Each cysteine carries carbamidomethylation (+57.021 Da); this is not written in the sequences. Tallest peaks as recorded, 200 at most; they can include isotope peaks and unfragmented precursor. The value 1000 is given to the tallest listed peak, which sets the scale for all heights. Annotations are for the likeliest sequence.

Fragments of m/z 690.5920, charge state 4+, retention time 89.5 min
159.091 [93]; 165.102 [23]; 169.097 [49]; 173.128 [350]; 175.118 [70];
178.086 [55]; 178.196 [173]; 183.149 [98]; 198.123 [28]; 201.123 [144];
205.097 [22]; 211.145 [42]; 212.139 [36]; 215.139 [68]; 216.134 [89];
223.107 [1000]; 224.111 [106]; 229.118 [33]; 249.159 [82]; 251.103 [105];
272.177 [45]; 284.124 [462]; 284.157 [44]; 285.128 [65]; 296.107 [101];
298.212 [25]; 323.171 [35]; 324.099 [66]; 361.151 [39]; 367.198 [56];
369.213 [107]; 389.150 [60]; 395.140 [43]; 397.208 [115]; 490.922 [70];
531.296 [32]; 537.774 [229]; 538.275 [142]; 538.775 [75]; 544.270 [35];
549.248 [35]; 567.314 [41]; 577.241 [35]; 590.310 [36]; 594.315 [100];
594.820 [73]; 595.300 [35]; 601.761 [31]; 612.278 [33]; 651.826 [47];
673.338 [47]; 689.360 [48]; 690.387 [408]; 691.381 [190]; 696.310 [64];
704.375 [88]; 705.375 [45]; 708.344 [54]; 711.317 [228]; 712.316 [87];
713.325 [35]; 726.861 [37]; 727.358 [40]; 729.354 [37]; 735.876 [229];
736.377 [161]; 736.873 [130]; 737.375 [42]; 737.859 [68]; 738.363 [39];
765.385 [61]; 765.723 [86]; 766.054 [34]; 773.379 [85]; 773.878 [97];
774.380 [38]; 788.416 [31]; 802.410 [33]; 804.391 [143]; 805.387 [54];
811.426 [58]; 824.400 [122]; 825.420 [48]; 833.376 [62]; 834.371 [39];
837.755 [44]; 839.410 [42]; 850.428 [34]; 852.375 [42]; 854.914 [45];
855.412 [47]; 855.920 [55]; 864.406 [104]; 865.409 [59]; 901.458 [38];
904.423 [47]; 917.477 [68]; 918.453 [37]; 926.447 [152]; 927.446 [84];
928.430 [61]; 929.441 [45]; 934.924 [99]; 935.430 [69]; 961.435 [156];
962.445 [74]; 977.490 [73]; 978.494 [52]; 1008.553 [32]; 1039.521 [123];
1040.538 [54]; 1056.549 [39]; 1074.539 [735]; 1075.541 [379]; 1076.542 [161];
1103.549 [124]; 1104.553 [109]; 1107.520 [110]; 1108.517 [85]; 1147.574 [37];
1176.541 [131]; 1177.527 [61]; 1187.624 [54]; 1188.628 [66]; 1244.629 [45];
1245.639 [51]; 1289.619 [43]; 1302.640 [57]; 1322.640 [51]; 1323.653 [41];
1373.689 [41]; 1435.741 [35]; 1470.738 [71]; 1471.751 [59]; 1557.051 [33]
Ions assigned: 223.107: a2+ | 224.111: a2+ 13C | 251.103: b2+ | 284.124: internal PAD | 284.157: y5++ | 285.128: internal PAD 13C | 323.171: internal PPQ | 367.198: y3+ | 389.150: internal CLD | 397.208: internal DIPA | 490.922: y13+++ | 537.774: y9++ | 538.275: y9++ 13C | 538.775: y9++ 13C2 | 567.314: y5+ | 594.315: y10++ | 594.820: y10++ 13C | 651.826: y11++ | 704.375: y6+ | 705.375: y6+ 13C | 711.317: internal PPQCLD | 712.316: internal PPQCLD 13C | 713.325: internal PPQCLD 13C2 | 726.861: y13-H2O++ | 727.358: y13-NH3++ | 729.354: b13++ | 735.876: y13++ | 736.377: y13++ 13C | 736.873: y13++ 13C2 | 737.375: y13++ 13C3 | 864.406: y7+ | 865.409: y7+ 13C | 977.490: y8+ | 978.494: y8+ 13C | 1074.539: y9+ | 1075.541: y9+ 13C | 1076.542: y9+ 13C2 | 1147.574: y20++ | 1176.541: b10+ | 1187.624: y10+ | 1188.628: y10+ 13C | 1289.619: b11+ | 1302.640: y11+ | 1373.689: y12+ | 1470.738: y13+ | 1471.751: y13+ 13C
Peptide call: SYSKPPQCLDIPADLPLCHTVGYK
How sure: very strong
Chemical formula: C123H191N31O37S2 | Monoisotopic mass: 2758.3459 Da | Explained intensity: 49% | Order not fixed by the main ion series: S1-Y2, S3-K4, P5-D10, T20-V21, G22-K24

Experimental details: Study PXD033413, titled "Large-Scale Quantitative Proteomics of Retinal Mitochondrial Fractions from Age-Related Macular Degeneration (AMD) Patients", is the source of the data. organism=Homo sapiens. Label-free quantitative proteomics of organelle (mitochondria)-enriched fractions of retinal pigment epithelium from human donor eyes, comparing donors without AMD (Minnesota Grading System stage 1) with donors with early AMD (stage 2). The aim is to find dysregulation of the RPE mitochondrial proteome during the transition from healthy aging to early AMD. Sample details: material: retinal pigment epithelium, organelle-enriched fraction; clinical group: early AMD (Minnesota Grading System stage 2). The digestion used trypsin. Data acquired on Orbitrap Fusion Lumos.